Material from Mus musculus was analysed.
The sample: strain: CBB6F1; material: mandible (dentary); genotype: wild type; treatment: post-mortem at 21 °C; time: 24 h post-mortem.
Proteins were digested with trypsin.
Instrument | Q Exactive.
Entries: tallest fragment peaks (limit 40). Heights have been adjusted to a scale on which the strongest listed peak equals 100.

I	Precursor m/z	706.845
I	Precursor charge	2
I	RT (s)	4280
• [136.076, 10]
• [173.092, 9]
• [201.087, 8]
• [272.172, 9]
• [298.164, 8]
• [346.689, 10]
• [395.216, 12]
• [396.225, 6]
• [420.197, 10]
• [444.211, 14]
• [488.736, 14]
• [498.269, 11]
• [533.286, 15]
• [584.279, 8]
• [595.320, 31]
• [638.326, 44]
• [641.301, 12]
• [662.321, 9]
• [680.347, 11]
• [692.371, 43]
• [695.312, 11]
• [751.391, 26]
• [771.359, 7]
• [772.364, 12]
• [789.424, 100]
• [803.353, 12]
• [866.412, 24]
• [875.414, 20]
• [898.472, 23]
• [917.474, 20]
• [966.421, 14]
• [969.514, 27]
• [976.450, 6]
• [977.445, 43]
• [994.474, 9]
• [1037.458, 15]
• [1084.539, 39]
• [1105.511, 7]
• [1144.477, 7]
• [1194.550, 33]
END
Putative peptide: AEQDAFIHGPQLS, 99%
Formula: C62H93N17O21
Explained intensity: 28%
Bonds covered: 6 of 12
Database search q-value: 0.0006
Source protein: Keratocan (Kera, O35367)
Residues: 310-322
Protein's organism: Mus musculus
Measured neutral mass: 1411.675 Da
Cleavage: one end was not made by the enzyme
Order not shown by the fragments: A1-E2, F6-I7, H8-Q11, L12-S13
Annotation: 173.092 [a2], 201.087 [b2], 396.225 [internal GPQL], 420.197 [internal HGPQ], 638.326 [y6], 662.321 [y12-H2O^2], 898.472 [y8], 969.514 [y9], 1084.539 [y10], 1194.550 [b11]